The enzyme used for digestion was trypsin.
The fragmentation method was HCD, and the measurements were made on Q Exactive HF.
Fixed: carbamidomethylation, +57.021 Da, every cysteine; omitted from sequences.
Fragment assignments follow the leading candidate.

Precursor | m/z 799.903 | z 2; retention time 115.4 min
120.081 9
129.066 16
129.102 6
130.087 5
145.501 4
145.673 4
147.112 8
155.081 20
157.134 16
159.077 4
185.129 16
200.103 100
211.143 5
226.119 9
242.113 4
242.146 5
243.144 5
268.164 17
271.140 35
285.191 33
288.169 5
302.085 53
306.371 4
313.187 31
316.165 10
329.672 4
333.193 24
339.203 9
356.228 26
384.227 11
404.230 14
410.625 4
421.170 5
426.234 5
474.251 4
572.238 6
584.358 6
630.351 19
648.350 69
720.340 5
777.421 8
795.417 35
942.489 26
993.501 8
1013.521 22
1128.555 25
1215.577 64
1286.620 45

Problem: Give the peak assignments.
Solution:
147.112,y1
333.193,y2
404.230,y3
648.350,y5
795.417,y6
942.489,y7
1013.521,y8
1128.555,y9
1215.577,y10
1286.620,y11
129.066,b2
200.103,b3
313.187,b4
384.227,b5
129.102,y1-H2O
130.087,y1-NH3
316.165,y2-NH3
285.191,a4
356.228,a5
157.134,internal AL-CO
159.077,internal AS
185.129,internal AL
421.170,internal SDAF
120.081,immonium F

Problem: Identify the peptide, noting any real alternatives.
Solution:
- GAALASDAFFPFAWK | very high

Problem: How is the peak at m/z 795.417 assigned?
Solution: The ion y6 gives the peak at m/z 795.417; it corresponds to the last 6 residues (FPFAWK), charge 1+.